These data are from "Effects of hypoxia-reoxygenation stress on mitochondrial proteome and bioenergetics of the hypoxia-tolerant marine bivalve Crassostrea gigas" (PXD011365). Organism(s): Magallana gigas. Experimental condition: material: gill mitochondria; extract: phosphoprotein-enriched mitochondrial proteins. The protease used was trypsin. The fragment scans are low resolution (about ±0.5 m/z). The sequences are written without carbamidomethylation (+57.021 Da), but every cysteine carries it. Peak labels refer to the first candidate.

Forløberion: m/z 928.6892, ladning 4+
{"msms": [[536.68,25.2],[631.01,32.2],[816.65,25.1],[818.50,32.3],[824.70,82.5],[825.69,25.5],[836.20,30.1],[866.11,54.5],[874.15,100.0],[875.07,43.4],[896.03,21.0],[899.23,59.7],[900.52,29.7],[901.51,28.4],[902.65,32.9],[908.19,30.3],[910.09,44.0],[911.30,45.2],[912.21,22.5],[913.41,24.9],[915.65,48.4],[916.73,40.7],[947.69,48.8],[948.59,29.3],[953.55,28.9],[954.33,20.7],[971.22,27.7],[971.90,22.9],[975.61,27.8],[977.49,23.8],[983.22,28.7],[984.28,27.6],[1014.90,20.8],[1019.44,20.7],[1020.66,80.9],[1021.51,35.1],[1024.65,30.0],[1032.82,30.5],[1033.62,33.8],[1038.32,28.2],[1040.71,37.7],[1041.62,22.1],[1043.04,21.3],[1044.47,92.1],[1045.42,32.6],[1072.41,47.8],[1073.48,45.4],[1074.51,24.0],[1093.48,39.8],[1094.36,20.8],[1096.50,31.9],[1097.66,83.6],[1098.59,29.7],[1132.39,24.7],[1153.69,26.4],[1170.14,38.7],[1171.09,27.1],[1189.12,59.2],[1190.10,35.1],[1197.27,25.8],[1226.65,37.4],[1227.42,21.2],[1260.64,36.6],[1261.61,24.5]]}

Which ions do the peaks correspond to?
y8 at 975.61, y9 +P at 1072.41, y11 +ST at 1260.64, y15++ at 874.15, y16++ +F at 947.69, y17++ +W at 1040.71, y18++ +N at 1097.66, y25+++ at 1020.66, y26+++ +A at 1044.47, y27+++ +F at 1093.48, y30+++ +GDD at 1189.12, b10 at 1153.69, b15++ at 910.09, b17++ +FV at 1032.82, b20++ +CNI at 1226.65, b19++ or y29+++ at 1170.14, y11 13C at 1261.61

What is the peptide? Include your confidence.
FGDDFAMQQLHDINWFVCNISTPANFFHAIR
Chance of being right: 0.99